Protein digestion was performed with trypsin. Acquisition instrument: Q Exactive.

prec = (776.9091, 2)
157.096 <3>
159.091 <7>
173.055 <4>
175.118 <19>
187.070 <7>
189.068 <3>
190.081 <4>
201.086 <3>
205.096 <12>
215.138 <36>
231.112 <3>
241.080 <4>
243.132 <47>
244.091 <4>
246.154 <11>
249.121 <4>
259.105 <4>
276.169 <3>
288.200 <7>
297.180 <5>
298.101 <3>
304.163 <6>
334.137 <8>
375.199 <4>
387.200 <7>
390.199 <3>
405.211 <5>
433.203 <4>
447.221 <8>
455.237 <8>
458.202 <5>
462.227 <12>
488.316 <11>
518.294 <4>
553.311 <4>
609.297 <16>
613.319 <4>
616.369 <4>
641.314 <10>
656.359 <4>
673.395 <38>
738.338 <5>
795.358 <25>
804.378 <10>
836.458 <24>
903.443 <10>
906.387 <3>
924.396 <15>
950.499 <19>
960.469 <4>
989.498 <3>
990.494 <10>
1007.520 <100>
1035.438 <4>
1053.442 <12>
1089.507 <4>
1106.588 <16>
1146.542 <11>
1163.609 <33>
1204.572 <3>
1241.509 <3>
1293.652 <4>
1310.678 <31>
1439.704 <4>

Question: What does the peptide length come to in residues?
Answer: Peptide length = 14 residues.

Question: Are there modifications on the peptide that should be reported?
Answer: No, nothing to report.

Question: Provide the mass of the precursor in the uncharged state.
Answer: Computed: 1551.804 Da. Method: (m/z − 1.00728) × 2.

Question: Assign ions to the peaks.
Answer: {"1007.520": "y9", "243.132": "b2", "673.395": "y6", "215.138": "a2", "1163.609": "y11", "1310.678": "y12", "836.458": "y7", "950.499": "y8", "175.118": "y1", "1106.588": "y10", "205.096": "int. FG", "488.316": "y4", "990.494": "y9-NH3", "447.221": "b4", "334.137": "int. EFG", "288.200": "y2", "304.163": "int. FGV", "616.369": "y5", "433.203": "int. EFGV", "1293.652": "y12-NH3", "157.096": "int. GV", "390.199": "b3"}

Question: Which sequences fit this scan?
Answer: IEFGVGNYGQSLLR
Match probability: 99%

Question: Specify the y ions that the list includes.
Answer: y1, y2, y4, y5, y6, y7, y8, y9, y10, y11 and y12.

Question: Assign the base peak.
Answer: For m/z 1007.520, the assignment is y9: the last 9 residues (GNYGQSLLR), charge 1+.

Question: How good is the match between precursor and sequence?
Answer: Calc. m/z 776.9095, error -0.6 ppm.

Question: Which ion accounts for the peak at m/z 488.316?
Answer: You are looking at y4 at m/z 488.316, which corresponds to the last 4 residues (SLLR), charge 1+.